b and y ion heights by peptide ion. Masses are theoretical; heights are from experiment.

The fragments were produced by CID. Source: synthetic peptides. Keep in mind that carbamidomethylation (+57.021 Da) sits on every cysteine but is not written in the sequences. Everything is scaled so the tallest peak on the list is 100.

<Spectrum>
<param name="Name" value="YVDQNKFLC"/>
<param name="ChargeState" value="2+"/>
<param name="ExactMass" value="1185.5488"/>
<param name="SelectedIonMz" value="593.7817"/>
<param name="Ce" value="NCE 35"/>
<mzs>179.048 263.139 284.152 292.133 378.166 439.201 448.219 462.716 504.761 506.225 512.250 567.296 620.267 681.339 748.362 809.397 895.431 924.424 1008.515 1023.493</mzs>
<intensities>30 24 2 23 10 12 2 7 4 6 5 11 5 19 10 12 31 95 100 2</intensities>
<ion>"y1" "b2" "y4²⁺" "y2" "b3" "y3" "b7²⁺" "y7²⁺" "b8²⁺" "b4" "y8²⁺" "y4" "b5" "y5" "b6" "y6" "b7" "y7" "b8" "y8"</ion>
</Spectrum>

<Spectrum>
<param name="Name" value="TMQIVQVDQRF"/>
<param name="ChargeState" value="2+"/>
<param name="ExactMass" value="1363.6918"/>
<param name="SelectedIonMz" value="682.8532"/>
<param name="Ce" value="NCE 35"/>
<mzs>233.095 322.187 361.154 396.704 446.238 450.246 474.238 565.273 566.809 573.307 600.314 632.329 664.341 701.365 792.400 800.433 891.468 915.460 1004.552 1043.519 1132.611</mzs>
<intensities>4 13 23 3 8 30 27 63 57 44 73 4 44 15 100 42 71 15 32 14 13</intensities>
<ion>"b2" "y2" "b3" "y6²⁺" "y7²⁺" "y3" "b4" "y4" "y9²⁺" "b5" "b10²⁺" "y10²⁺" "y5" "b6" "y6" "b7" "y7" "b8" "y8" "b9" "y9"</ion>
</Spectrum>

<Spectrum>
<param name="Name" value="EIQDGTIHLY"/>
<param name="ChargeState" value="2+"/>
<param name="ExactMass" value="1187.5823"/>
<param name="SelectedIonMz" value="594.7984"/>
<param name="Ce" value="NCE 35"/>
<mzs>182.081 243.134 295.165 371.193 409.706 432.224 447.719 473.735 486.219 504.261 530.277 543.241 545.308 644.289 646.356 703.377 757.373 818.404 894.432 946.463 1007.516</mzs>
<intensities>19 12 38 10 6 98 10 81 12 81 10 2 79 8 31 58 6 100 15 38 23</intensities>
<ion>"y1" "b2" "y2" "b3" "y7²⁺" "y3" "b8²⁺" "y8²⁺" "b4" "b9²⁺" "y9²⁺" "b5" "y4" "b6" "y5" "y6" "b7" "y7" "b8" "y8" "b9"</ion>
</Spectrum>

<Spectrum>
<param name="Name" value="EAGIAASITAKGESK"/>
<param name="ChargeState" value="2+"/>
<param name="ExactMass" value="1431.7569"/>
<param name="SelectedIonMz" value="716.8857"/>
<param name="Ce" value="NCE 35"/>
<mzs>234.145 258.108 363.187 371.193 420.209 442.230 460.756 496.275 513.267 531.793 548.304 588.335 600.299 616.846 619.341 643.833 652.364 720.389 814.430 833.473 885.468 920.505 991.542 1013.563 1062.579 1070.584 1175.663 1199.627 1232.684 1286.659</mzs>
<intensities>13 4 1 4 20 6 2 7 6 19 14 9 4 36 19 3 12 17 3 28 5 77 77 3 100 3 2 31 4 5</intensities>
<ion>"y2" "b3" "y3" "b4" "y4" "b5" "y9²⁺" "y10²⁺" "b6" "y11²⁺" "y5" "y12²⁺" "b7" "y13²⁺" "y6" "b14²⁺" "y14²⁺" "y7" "b9" "y8" "b10" "y9" "y10" "b11" "y11" "b12" "y12" "b13" "y13" "b14"</ion>
</Spectrum>

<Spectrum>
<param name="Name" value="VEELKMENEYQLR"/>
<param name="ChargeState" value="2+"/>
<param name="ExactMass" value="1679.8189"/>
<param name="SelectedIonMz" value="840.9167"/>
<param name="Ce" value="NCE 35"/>
<mzs>288.203 358.161 416.262 471.245 579.325 599.340 605.798 662.340 708.367 726.861 730.380 791.383 822.410 859.423 951.453 973.466 1082.494 1102.509 1210.589 1265.572 1323.673 1393.630 1452.715 1506.714</mzs>
<intensities>2 12 4 8 16 3 13 26 10 20 12 7 27 5 44 2 100 5 29 2 5 2 2 3</intensities>
<ion>"y2" "b3" "y3" "b4" "y4" "b5" "y9²⁺" "y10²⁺" "y5" "y11²⁺" "b6" "y12²⁺" "y6" "b7" "y7" "b8" "y8" "b9" "y9" "b10" "y10" "b11" "y11" "b12"</ion>
</Spectrum>

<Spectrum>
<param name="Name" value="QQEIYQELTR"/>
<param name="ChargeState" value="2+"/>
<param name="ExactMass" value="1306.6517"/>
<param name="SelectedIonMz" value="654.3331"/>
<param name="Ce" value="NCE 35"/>
<mzs>257.124 276.167 386.167 389.251 405.211 499.251 518.293 526.275 809.415 922.499 1032.500 1051.542</mzs>
<intensities>2 10 2 12 1 3 24 3 100 13 1 13</intensities>
<ion>"b2" "y2" "b3" "y3" "y6²⁺" "b4" "y4" "y8²⁺" "y6" "y7" "b8" "y8"</ion>
</Spectrum>

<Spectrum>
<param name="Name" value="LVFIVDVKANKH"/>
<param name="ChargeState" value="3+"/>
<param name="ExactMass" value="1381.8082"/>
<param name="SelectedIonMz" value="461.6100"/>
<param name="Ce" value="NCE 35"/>
<mzs>156.077 213.160 348.711 360.228 512.301 585.835 614.377 635.369</mzs>
<intensities>1 6 3 1 5 100 1 2</intensities>
<ion>"y1" "b2" "y6²⁺" "b3" "y9²⁺" "y10²⁺" "b11²⁺" "y11²⁺"</ion>
</Spectrum>

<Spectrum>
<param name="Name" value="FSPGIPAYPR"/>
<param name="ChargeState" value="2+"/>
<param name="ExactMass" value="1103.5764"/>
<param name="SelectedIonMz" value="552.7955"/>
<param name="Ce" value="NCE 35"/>
<mzs>235.108 435.745 502.266 603.325 870.483</mzs>
<intensities>2 100 25 36 5</intensities>
<ion>"b2" "y8²⁺" "b5" "y5" "y8"</ion>
</Spectrum>

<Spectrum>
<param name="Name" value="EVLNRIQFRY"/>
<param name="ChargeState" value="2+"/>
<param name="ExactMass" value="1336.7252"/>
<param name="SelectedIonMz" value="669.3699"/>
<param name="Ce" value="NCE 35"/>
<mzs>229.118 338.182 485.251 555.314 578.833 604.849 612.346 613.309 725.430 726.393 853.489 1000.557</mzs>
<intensities>4 4 13 9 83 100 13 26 9 30 17 13</intensities>
<ion>"b2" "y2" "y3" "y8²⁺" "b9²⁺" "y9²⁺" "b5" "y4" "b6" "y5" "b7" "b8"</ion>
</Spectrum>